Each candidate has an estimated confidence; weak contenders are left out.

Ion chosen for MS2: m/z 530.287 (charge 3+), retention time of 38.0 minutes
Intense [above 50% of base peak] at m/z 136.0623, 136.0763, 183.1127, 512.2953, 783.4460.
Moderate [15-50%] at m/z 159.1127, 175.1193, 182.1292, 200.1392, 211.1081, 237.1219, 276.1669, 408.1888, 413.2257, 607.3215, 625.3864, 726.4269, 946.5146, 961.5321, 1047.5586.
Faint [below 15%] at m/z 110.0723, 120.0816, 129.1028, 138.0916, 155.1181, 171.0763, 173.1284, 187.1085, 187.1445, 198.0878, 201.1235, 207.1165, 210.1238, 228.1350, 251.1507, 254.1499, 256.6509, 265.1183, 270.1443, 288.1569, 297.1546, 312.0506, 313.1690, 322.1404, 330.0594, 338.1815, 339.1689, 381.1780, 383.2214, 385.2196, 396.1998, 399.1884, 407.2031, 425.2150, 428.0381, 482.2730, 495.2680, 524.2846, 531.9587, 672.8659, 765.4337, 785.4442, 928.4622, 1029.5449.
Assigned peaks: 175.1193 (y1), 276.1669 (y2), 413.2257 (y3), 207.1165 (y3^2+), 512.2953 (y4), 256.6509 (y4^2+), 726.4269 (y6), 783.4460 (y7), 946.5146 (y8), 1047.5586 (y9), 524.2846 (y9^2+), 228.1350 (b2), 396.1998 (y3-NH3), 495.2680 (y4-NH3), 765.4337 (y7-H2O), 383.2214 (y7-H2O^2+), 1029.5449 (y9-H2O), 210.1238 (b2-H2O), 211.1081 (b2-NH3), 338.1815 (b3-H2O), 339.1689 (b3-NH3), 425.2150 (b4-H2O), 200.1392 (a2), 159.1127 (internal SV-CO), 173.1284 (internal VT-CO), 183.1127 (internal VT-H2O), 187.1085 (internal SV), 201.1235 (internal VT), 237.1219 (internal TY-CO), 265.1183 (internal TY), 270.1443 (internal SVT-H2O), 288.1569 (internal SVT), 322.1404 (internal TYG), 110.0723 (immonium H), 136.0763 (immonium Y)
Top hit: QVQSVTYGTIVHTR (99%)
PTMs: none
Calculated mass: 1587.8369 Da
Bond coverage: 9 of 13
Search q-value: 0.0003
Measured neutral mass: 1587.839 Da

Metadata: The analysed material came from Klebsiella pneumoniae. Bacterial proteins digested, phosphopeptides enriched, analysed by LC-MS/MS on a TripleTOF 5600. Protease: trypsin. Spectra were acquired on TripleTOF 5600.